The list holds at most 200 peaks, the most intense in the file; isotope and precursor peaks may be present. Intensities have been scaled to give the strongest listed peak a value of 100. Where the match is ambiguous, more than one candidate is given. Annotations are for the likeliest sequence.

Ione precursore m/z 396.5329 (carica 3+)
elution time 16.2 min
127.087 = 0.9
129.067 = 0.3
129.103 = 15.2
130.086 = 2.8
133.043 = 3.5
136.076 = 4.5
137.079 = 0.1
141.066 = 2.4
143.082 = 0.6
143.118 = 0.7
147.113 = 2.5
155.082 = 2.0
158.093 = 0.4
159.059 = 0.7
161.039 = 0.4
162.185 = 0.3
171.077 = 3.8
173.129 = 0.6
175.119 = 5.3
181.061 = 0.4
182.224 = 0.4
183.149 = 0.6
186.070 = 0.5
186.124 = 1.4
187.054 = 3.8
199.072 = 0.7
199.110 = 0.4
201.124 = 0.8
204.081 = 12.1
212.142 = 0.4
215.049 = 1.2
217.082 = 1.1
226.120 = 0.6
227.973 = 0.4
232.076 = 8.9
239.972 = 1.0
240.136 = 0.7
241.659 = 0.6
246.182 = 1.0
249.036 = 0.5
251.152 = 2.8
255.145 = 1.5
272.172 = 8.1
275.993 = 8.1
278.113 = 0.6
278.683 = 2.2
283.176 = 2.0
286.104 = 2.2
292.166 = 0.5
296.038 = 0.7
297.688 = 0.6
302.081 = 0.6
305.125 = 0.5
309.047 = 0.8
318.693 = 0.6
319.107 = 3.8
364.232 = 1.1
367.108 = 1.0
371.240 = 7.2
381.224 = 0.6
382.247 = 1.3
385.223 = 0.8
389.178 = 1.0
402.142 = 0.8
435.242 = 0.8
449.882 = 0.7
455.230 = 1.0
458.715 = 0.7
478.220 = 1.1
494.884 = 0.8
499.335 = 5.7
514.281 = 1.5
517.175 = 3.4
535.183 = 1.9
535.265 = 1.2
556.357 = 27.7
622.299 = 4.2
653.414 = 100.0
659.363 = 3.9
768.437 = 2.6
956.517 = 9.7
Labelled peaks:
y6 653.414
y5 556.357
a2 204.081
y9 956.517
b2 232.076
y2 272.172
y3 371.240
y4 499.335
y1 175.119
b3 319.107
a1 133.043
b5-H2O 517.175
y7 768.437
y5++ 278.683
internal PGK 283.176
internal PG 155.082
b5 535.183
y10++ 514.281
y2-NH3 255.145
y3++ 186.124
internal PGKV 382.247
internal TD 217.082
internal PG-CO 127.087
b4-H2O 402.142
y8++ 435.242
internal TD-H2O 199.072
b9++ 458.715
y4-NH3++ 241.659
y6-NH3++ 318.693
y1-NH3 158.093
Ranking:
1. C[Carbamidomethyl]ASTDPGKVPR (secure, 99%)
Modifications: carbamidomethylation on C1 | Molecular formula: C48H82N16O17S | Theoretical neutral mass: 1186.5765 Da | Backbone bonds with an ion: 10 of 10 | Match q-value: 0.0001 | Source protein: Palmitoyltransferase (PF3D7_0609800, C6KSU5) | Location: 74-84 | Residues whose order the peaks leave open: none

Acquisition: This one is from Plasmodium falciparum 3D7. The study tests how inhibiting N-myristoyltransferase with IMP-1002 during schizogony affects protein myristoylation in synchronized blood-stage Plasmodium falciparum. Parasites were metabolically labelled with the myristic acid analogue YnMyr for 11 hours (34 to 45 hours post-invasion) in the presence of IMP-1002 or DMSO. Labelled proteins were click-tagged, enriched on neutravidin and quantified label-free, with 3 biological replicates each injected 3 times. Recorded for this sample: strain: 3D7; material: schizont-stage parasites (saponin-lysed infected erythrocytes); treatment: vehicle (DMSO); time: 11 hours labelling, 34 to 45 hours post-invasion; medium: RPMI 1640 with Albumax II; extract: YnMyr-labelled proteins, neutravidin enriched. Proteolysis was carried out with trypsin. Which instrument? Q Exactive.